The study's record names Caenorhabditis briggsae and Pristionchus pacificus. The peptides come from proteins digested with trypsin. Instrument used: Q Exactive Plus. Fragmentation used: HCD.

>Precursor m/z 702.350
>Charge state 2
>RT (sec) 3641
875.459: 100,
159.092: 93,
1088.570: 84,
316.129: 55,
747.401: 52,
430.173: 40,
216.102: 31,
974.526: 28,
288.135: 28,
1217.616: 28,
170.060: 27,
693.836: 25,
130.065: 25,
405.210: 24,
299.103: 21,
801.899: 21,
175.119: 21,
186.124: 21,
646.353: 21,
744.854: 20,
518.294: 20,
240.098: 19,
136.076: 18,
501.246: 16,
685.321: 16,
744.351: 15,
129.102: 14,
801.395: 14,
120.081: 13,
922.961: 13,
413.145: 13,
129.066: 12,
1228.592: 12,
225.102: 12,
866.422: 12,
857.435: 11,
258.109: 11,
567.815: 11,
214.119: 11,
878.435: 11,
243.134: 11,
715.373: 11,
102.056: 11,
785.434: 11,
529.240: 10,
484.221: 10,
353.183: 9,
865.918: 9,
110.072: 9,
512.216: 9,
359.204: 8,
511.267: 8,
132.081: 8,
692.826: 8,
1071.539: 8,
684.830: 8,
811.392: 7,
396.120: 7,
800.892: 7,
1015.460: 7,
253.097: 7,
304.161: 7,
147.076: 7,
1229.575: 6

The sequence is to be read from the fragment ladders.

Precursor m/z = 702.350, charge = 2+, neutral mass = 1402.685 Da.

y ions in order from the C-terminus, measured from water plus a proton (19.018):
y1 175.119: +156.101 = R
y2 304.161: +129.042 = E
y3 405.210: +101.049 = T
y4 518.294: +113.084 = L/I
y5 646.353: +128.059 = Q
y6 747.401: +101.048 = T
y7 875.459: +128.058 = Q
y8 974.526: +99.067 = V
y9 1088.570: +114.044 = N
y10 1217.616: +129.046 = E
What remains between the final y ion and the whole peptide (MH+)? 186.08 = W

b series read N-terminus first; origin at a proton (1.007):
b2 316.129: +315.122 = a gap that may be E + W (this step gives no order)
b3 430.173: +114.044 = N
b4 529.240: +99.067 = V
b(n) 1229.575: +700.335 = an unassigned stretch
The last b ion falls 156.11 short of MH+ minus water, which corresponds to R

Peptide: WENVQTQLTER | calculated mass: 1402.684 Da. These steps cannot tell L from I.

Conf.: almost certain
Explained peaks:
102.056	immonium E
159.092	immonium W
175.119	y1
186.124	internal NV-CO
214.119	internal NV
288.135	a2
304.161	y2
316.129	b2
405.210	y3
413.145	b3-NH3
430.173	b3
501.246	a4
512.216	b4-NH3
518.294	y4
529.240	b4
646.353	y5
693.836	precursor-NH3^2
747.401	y6
875.459	y7
974.526	y8
1071.539	y9-NH3
1088.570	y9
1217.616	y10
1229.575	b10